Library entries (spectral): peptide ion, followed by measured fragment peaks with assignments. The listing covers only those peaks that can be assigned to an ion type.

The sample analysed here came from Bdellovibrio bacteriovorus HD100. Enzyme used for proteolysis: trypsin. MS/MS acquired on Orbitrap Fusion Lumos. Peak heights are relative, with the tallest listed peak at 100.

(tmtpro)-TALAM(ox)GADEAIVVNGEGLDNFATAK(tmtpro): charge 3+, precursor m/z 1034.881
* 245.076	22 internal-DE
* 305.213	19 intact tag
* 316.112	54 internal-ADE
* 373.134	15 internal-GADE
* 391.127	15 internal-M(ox)GAD
* 406.260	17 b1
* 451.319	84 y1
* 477.297	19 b2
* 522.356	58 y2
* 590.380	44 b3
* 623.404	94 y3
* 661.418	100 b4
* 694.439	88 y4
* 808.455	68 b5
* 841.510	36 y5
* 936.514	88 b7
* 955.548	35 y6
* 1051.532	29 b8
* 1070.578	36 y7
* 1180.577	17 b9
* 1240.680	33 y9
* 1251.609	55 b10
* 1364.693	37 b11
* 1463.774	27 b12
Conf.: very high

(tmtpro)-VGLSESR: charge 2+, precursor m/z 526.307
* 175.119	24 y1
* 245.124	15 y2-NH3
* 262.151	100 y2
* 304.113	3 internal-SES
* 305.214	7 intact tag
* 376.287	12 a1
* 391.193	3 y3
* 404.282	23 b1
* 461.198	6 y4-NH3
* 461.304	20 b2
* 478.225	7 y4
* 517.300	16 precursor-H2O++
* 546.393	9 a3
* 574.387	22 b3
* 591.308	5 y5
* 630.317	2 y6-H2O
* 631.302	5 y6-NH3
* 633.427	2 a4
* 643.410	10 b4-H2O
* 648.330	26 y6
* 661.420	22 b4
* 762.469	10 a5
* 772.450	7 b5-H2O
* 790.461	34 b5
Conf.: very high

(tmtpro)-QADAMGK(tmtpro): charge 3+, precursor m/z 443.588
* 226.164	5 y1++
* 305.215	19 intact tag
* 433.272	39 b1
* 451.320	18 y1
* 487.280	5 b2-NH3
* 504.309	11 b2
* 508.340	92 y2
* 619.337	100 b3
* 639.383	13 y3
* 662.379	7 a4
* 690.373	45 b4
Conf.: very high

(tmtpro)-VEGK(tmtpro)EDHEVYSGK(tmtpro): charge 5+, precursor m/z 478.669
* 136.075	23 Imm-Y
* 226.163	9 y1++
* 254.674	6 y2++
* 298.190	2 y3++
* 305.214	28 intact tag
* 404.283	23 b1
* 451.320	41 y1
* 468.597	51 b7+++
* 508.341	37 y2
* 511.611	100 b8+++
* 544.634	31 b9+++
* 576.348	12 b5++
* 633.862	70 b6++
* 702.393	7 b7++
* 766.917	2 b8++
* 767.421	3 b8++ isotope
* 932.482	4 b11-H2O++
Conf.: very high

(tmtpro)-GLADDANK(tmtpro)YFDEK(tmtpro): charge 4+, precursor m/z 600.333
* 120.080	29 Imm-F
* 136.075	55 Imm-Y
* 231.061	10 internal-DD
* 263.103	8 internal-FD
* 281.679	8 y2-H2O++
* 302.097	12 internal-ADD
* 305.214	87 intact tag
* 362.236	19 b1
* 451.319	100 y1
* 475.319	73 b2
* 546.355	58 b3
* 562.351	20 y2-H2O
* 580.363	53 y2
* 596.373	11 internal-K(tmtpro)Y
* 618.390	14 internal-ANK(tmtpro)
* 661.382	45 b4
* 695.387	88 y3
* 697.399	86 b8++
* 719.419	8 y6++
* 719.914	10 y6++ isotope
* 776.411	95 b5
* 778.930	17 b9++
* 842.458	51 y4
* 847.447	36 b6
* 961.494	10 b7
* 1005.520	15 y5
Conf.: very high